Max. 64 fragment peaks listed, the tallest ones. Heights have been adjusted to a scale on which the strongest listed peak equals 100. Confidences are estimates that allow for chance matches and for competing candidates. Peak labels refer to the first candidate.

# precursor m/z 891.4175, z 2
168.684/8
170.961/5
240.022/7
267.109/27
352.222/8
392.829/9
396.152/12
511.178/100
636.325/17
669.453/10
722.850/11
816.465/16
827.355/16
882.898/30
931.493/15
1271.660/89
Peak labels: y8 (816.465) | y9 +D (931.493) | y12 +PKD (1271.660) | b2 +HE (267.109) | b3 +E (396.152) | b4 +D (511.178) | parent-NH3++ (882.898)
Peptide matches:
  HEEDPKDDSIAQQAAK	highly likely
Modified residues: none | Monoisotopic mass: 1780.8228 Da | Precursor error: -1.3 ppm | Matched intensity: 76% | Cleavages seen: 5 of 15 | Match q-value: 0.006

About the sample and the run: Derived from Arabidopsis thaliana. Sample conditions: material: cell suspension culture; extract: GSrhino affinity purification, on-bead digest. Enzyme used for proteolysis: trypsin. Source instrument: Q Exactive.